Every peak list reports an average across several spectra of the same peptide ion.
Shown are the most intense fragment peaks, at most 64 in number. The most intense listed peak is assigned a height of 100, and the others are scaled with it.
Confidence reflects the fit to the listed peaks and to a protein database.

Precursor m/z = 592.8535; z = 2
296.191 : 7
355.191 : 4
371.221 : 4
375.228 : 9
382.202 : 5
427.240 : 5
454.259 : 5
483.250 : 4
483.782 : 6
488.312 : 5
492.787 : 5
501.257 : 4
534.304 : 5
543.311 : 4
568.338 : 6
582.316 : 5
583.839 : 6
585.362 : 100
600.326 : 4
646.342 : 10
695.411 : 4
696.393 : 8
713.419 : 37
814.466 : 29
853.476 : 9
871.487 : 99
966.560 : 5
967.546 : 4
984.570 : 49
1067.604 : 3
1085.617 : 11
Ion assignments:
* 375.228 = y3 +SLR
* 488.312 = y4 +I
* 585.362 = y5 +P
* 713.419 = y6 +Q
* 814.466 = y7 +T
* 871.487 = y8 +G
* 984.570 = y9 +L
* 492.787 = y9++
* 1085.617 = y10 +T
* 543.311 = y10++
* 371.221 = b4
* 600.326 = b6 +TQ
* 568.338 = y5-NH3
* 695.411 = y6-H2O
* 696.393 = y6-NH3
* 853.476 = y8-H2O
* 427.240 = y8-H2O++
* 966.560 = y9-H2O
* 967.546 = y9-NH3
* 483.782 = y9-H2O++
* 1067.604 = y10-H2O
* 534.304 = y10-H2O++
* 296.191 = b3-H2O
* 454.259 = b5-H2O
* 582.316 = b6-H2O
* 583.839 = precursor-H2O++
Best match: VTLGTQPISLR - 0.99
Modifications: none; Monoisotopic mass: 1183.6925 Da; Share of listed intensity explained: 94%; Order not fixed by the main ion series: S9-R11

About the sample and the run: Source species: Zea mays. The technique used to fragment the peptides was CID.